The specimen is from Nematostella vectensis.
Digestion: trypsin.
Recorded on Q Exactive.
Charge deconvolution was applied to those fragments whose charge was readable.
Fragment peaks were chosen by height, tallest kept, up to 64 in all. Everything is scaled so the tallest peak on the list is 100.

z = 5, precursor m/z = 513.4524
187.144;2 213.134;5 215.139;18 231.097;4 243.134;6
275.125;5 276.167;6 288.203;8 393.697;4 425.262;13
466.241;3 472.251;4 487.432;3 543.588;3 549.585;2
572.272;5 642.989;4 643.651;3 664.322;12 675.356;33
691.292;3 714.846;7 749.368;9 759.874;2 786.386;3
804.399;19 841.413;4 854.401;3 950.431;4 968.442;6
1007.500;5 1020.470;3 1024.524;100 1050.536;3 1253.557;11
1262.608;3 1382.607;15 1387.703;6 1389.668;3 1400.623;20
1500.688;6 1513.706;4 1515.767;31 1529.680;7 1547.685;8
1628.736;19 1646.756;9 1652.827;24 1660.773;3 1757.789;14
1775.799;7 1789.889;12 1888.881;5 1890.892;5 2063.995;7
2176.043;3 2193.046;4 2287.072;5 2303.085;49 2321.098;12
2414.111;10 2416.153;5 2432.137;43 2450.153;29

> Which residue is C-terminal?
R, arginine.

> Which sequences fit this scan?
LEQEHHHHPRPDFVEYSHLR
ID confidence: 0.99
Alternatives: nothing close

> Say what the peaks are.
288.20,y2
425.26,y3
213.13,y3(2+)
675.36,y5
804.40,y6
1050.54,y8
1262.61,y10
1515.77,y12
1652.83,y13
1789.89,y14
642.99,y15(3+)
2064.00,y16
2193.05,y17
2321.10,y18
2450.15,y19
243.13,b2
1513.71,b12
1660.77,b13
1888.88,b15
786.39,y6-18
393.70,y6-18(2+)
2303.09,y18-18
2432.14,y19-18
215.14,a2
275.13,internal HH
466.24,internal PRPD

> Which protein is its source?
Cytochrome c oxidase polypeptide VIa (NEMVEDRAFT_v1g236477, A7RMA3), residues 64 to 83.

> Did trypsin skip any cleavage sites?
None were missed.

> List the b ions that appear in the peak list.
b2, b12, b13 and b15.

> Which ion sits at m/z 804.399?
The peak at m/z 804.399 is assigned to y6, which represents the last 6 residues (EYSHLR), charge 1+.